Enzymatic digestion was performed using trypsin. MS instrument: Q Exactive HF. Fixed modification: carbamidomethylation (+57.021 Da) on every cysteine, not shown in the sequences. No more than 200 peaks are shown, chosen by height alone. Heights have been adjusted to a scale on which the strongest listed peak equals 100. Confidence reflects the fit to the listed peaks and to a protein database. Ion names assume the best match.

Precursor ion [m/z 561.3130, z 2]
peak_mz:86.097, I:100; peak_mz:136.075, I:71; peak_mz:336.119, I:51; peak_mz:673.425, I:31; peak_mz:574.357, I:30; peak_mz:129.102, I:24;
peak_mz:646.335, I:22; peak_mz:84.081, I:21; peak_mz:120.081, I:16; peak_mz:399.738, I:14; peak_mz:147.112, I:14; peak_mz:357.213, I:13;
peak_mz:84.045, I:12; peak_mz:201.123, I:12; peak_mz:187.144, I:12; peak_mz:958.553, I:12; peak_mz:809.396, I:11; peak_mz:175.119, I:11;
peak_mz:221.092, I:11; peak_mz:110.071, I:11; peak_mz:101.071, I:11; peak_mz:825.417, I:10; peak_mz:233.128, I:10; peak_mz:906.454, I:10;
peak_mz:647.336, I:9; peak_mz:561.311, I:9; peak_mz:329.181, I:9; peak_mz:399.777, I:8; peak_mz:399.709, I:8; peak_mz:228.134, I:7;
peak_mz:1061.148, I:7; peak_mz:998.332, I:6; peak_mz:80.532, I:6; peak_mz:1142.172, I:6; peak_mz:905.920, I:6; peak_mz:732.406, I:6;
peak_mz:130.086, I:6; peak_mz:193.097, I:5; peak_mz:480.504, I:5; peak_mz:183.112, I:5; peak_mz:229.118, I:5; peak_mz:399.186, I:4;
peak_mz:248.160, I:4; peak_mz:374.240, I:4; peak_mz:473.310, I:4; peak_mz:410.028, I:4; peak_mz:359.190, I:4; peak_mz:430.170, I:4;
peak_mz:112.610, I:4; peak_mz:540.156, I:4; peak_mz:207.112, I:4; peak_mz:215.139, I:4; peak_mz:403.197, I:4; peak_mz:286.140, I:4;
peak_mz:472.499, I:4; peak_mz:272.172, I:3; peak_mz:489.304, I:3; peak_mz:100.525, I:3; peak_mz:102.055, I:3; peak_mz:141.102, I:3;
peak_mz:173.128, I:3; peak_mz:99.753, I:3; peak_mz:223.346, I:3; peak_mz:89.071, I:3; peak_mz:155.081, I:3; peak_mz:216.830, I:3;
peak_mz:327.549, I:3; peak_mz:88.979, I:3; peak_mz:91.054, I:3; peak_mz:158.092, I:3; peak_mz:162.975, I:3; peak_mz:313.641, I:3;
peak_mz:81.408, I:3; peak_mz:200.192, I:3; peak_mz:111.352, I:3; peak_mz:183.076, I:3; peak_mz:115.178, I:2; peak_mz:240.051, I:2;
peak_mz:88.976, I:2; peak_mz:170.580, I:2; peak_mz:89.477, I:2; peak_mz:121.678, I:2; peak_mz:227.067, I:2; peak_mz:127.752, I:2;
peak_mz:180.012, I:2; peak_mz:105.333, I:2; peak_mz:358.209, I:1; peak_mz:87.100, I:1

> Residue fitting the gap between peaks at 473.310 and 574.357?
It works out to 101.047, which fits threonine (T) (residue mass 101.048).

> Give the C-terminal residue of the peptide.
K, lysine.

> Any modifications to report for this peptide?
No, none to report.

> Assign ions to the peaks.
147.112 = y1 +K, 374.240 = y3 +QV, 473.310 = y4 +V, 574.357 = y5 +T, 673.425 = y6 +V, 958.553 = y9 +GDL, 221.092 = b2 +YG, 336.119 = b3 +D, 129.102 = y1-H2O, 130.086 = y1-NH3, 357.213 = y3-NH3, 193.097 = a2, 561.311 = parent 2+, 173.128 = internal-VT-CO, 183.112 = internal-VT-H2O, 201.123 = internal-VT, 228.134 = internal-VQ, 229.118 = internal-DL, 286.140 = internal-GDL, 329.181 = internal-TVQ, 84.045 = immonium Q-NH3, 84.081 = immonium K-NH3, 86.097 = immonium L/I, 101.071 = immonium Q, 136.075 = immonium Y, 87.100 = immonium L/I iso1

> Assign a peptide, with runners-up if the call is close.
YGDLVTVQVK
Confidence: 99%

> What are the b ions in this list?
b2 and b3.

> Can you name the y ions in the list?
y1, y3, y4, y5, y6 and y9.

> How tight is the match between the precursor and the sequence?
The m/z calculates to 561.3137, so the error is -1.2 ppm.